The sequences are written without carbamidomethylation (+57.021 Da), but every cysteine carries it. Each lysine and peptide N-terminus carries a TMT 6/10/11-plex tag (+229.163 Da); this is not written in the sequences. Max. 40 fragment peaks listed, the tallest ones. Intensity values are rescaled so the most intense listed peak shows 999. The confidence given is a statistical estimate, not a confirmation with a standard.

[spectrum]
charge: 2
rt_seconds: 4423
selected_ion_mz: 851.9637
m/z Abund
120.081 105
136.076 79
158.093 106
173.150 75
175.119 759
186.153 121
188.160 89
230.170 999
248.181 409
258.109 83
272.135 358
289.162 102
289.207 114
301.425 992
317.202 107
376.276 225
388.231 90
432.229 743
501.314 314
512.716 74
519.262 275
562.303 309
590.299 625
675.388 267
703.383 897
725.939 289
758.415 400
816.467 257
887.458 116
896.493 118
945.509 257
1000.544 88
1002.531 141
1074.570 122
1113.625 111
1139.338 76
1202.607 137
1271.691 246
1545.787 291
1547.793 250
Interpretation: SDSALLEGAELVNR [very high, 99%]
Molecular formula: C69[13C]4H124N19[15N]O26
Theoretical neutral mass: 1701.9100 Da
Cleavages seen: 12 of 13
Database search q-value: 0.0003
Species: Mus musculus
Observed mass: 1701.913 Da
Stretches of unproven order: A9-E10
Explained peaks:
y(1)-NH3	158.093
y(1)	175.119
tag ion	230.170
int(EGA)	258.109
y(2)-NH3	272.135
y(2)	289.162
a(1)	289.207
b(1)	317.202
y(3)	388.231
b(2)	432.229
y(4)	501.314
b(3)	519.262
a(4)	562.303
b(4)	590.299
a(5)	675.388
b(5)	703.383
y(7)	758.415
b(6)	816.467
y(8)	887.458
b(7)	945.509
y(9)	1000.544
b(8)	1002.531
y(10)	1113.625
b(10)	1202.607
y(12)	1271.691

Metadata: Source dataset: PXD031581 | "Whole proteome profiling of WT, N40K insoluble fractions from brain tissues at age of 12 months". The sample was prepared from Mus musculus. The protease used was trypsin. Setup: Q Exactive HF, HCD.